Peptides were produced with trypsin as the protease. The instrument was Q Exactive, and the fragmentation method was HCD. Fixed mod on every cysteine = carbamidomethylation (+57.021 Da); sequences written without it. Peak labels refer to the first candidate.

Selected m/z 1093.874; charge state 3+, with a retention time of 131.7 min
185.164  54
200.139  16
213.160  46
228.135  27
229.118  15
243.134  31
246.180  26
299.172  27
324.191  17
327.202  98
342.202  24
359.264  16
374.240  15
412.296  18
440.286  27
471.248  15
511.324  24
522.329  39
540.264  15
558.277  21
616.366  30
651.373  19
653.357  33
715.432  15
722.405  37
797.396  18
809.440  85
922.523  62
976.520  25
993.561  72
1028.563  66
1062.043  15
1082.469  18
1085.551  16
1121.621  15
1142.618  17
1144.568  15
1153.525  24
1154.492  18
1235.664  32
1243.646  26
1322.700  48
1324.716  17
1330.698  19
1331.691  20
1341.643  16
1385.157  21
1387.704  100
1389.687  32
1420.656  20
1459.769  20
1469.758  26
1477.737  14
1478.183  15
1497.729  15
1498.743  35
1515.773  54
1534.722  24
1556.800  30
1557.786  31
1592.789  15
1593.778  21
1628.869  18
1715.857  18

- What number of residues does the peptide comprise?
  Peptide length = 31 residues.

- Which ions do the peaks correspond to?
  246.180 = y2 | 359.264 = y3 | 522.329 = y4 | 651.373 = y5 | 722.405 = y6 | 809.440 = y7 | 922.523 = y8 | 993.561 = y9 | 1121.621 = y10 | 1235.664 = y11 | 1322.700 = y12 | 1469.758 = y13 | 1556.800 = y14 | 1385.157 = y26++ | 1420.656 = y27++ | 213.160 = b2 | 327.202 = b3 | 440.286 = b4 | 511.324 = b5 | 976.520 = b10 | 1330.698 = b14 | 1477.737 = b15 | 1592.789 = b16 | 185.164 = a2 | 200.139 = internal-NL-CO | 228.135 = internal-NL | 299.172 = internal-NLA | 1331.691 = b14 M+1

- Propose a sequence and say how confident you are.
  1) LVNLAAAEGHPASVM(ox)DMSFSNQALSAEYIVK (85%)
2) LVNLAAAEGHPASVMDM(ox)SFSNQALSAEYIVK (15%)
The fragments leave the site open.

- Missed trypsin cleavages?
  None.

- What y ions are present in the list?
  y2, y3, y4, y5, y6, y7, y8, y9, y10, y11, y12, y13, y14, y26 and y27.